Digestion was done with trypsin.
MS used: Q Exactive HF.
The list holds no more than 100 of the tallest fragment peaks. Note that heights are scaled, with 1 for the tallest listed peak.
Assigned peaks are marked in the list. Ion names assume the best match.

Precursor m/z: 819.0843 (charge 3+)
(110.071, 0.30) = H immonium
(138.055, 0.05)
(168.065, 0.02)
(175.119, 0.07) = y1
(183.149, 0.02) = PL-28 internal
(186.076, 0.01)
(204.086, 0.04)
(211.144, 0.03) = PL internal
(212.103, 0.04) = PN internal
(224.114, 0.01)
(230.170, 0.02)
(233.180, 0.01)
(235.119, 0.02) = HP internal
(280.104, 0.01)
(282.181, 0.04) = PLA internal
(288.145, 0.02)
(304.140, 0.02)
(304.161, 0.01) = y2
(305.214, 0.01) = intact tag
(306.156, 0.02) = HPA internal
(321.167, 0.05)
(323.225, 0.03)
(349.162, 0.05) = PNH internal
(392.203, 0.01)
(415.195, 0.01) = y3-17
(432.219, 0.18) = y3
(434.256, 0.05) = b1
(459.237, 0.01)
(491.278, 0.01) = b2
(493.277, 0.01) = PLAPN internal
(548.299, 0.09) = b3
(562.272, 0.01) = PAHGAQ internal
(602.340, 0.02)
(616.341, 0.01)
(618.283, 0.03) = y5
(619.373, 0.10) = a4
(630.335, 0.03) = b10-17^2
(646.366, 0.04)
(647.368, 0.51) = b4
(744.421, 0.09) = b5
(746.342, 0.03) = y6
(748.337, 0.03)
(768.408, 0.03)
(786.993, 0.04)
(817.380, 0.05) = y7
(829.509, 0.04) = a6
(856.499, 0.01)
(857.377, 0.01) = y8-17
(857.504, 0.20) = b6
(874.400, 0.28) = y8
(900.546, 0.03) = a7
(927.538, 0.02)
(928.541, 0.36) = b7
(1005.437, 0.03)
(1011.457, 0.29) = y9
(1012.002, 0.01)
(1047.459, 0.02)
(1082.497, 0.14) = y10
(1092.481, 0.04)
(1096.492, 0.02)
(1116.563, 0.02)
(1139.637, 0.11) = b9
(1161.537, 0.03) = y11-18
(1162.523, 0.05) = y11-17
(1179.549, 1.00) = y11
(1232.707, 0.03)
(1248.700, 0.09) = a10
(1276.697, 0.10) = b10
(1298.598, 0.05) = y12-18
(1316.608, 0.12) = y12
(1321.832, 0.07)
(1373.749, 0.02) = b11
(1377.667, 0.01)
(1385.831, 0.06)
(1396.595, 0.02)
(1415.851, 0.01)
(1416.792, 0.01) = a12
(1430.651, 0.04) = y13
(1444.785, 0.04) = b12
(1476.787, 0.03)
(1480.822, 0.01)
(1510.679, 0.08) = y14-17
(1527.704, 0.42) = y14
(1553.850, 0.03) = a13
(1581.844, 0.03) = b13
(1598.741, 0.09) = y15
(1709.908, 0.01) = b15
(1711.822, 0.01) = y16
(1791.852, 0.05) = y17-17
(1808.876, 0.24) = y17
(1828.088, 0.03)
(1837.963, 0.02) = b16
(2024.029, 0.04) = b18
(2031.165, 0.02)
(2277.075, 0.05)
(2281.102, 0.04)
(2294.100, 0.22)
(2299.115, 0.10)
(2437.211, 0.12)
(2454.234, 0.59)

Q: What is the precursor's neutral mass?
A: 2454.231 Da, where the mass equals 3 times (m/z − 1.00728).

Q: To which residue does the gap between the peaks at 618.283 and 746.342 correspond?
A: The gap amounts to 128.059; the matching residue is glutamine (Q) at residue mass 128.059.

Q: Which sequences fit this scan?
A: [TMTpro]-EGGVPLAPNHPAHGAQADQER, 99%

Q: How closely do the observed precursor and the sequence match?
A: Calculated m/z: 819.0848; error: -0.6 ppm.

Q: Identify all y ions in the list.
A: y1, y2, y3, y5, y6, y7, y8, y9, y10, y11, y12, y13, y14, y15, y16 and y17.

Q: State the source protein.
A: Autophagy-related protein 13 (Atg13, A0A8I5Y5V4), residues 339 to 359.